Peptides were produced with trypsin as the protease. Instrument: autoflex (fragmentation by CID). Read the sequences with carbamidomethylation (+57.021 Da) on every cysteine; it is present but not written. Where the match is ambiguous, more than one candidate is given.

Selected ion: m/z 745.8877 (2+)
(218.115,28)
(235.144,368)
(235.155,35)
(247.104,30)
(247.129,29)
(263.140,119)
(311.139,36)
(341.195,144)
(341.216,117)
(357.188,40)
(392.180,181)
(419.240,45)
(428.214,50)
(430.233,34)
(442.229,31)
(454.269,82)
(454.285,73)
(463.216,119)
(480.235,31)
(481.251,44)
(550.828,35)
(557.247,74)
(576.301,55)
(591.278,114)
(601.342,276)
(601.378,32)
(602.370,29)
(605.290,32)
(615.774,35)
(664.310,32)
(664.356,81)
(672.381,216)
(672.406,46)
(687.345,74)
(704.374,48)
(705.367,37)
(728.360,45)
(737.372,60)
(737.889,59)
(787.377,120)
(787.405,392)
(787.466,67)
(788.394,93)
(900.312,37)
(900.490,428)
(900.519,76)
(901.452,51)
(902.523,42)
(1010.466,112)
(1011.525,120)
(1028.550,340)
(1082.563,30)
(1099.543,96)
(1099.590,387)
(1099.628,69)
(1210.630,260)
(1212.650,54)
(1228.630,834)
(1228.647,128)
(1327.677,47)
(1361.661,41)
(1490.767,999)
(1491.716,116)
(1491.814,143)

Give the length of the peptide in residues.
13 residues in total.

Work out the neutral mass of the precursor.
By the relation M = (m/z − 1.00728) × 2, M is 1489.761 Da.

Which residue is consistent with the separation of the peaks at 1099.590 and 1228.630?
The match is glutamate (E): gap 129.040, residue mass 129.043.

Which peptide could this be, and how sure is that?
{"YVEAQLDAFLHGK": "99%"}

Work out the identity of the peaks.
235.144,a2+
263.140,b2+
341.195,y3+
392.180,b3+
428.214,int VEAQ
442.229,y8-NH3++
454.285,y4+
463.216,b4+
591.278,b5+
601.342,y5+
664.310,b12-NH3++
664.356,y12++
672.381,y6+
687.345,b6-NH3+
704.374,b6+
737.372,precursor-NH3++
787.405,y7+
900.490,y8+
1011.525,y9-NH3+
1028.550,y9+
1082.563,y10-NH3+
1099.590,y10+
1210.630,y11-H2O+
1228.630,y11+
1327.677,y12+
1490.767,precursor+

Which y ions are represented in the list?
y3, y4, y5, y6, y7, y8, y9, y10, y11 and y12.